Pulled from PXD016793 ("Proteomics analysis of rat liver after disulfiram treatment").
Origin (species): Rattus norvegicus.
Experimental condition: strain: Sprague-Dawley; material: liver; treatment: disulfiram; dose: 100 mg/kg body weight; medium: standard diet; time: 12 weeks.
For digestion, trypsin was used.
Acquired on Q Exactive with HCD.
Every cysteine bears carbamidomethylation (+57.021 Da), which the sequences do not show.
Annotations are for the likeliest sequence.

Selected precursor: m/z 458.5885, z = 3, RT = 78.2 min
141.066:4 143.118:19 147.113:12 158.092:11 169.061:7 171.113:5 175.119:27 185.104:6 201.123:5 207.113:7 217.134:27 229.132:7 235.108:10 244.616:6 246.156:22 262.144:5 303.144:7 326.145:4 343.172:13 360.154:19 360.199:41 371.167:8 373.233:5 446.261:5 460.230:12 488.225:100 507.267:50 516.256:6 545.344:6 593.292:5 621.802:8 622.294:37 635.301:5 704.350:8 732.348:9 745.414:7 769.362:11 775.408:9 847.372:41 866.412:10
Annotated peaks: y1 (147.113), a2 (201.123), y2 (262.144), y4 (446.261), y7 (775.408)
Best candidate: LDELKESILADK
Certainty: uncertain
Neutral mass: 1372.744 Da
Probably co-isolated: EGYRPFDFNAR (3+), giving y1 (175.119), y2 (246.156), y3 (360.199), y4 (507.267), y5 (622.294), y6 (769.362), y7 (866.412)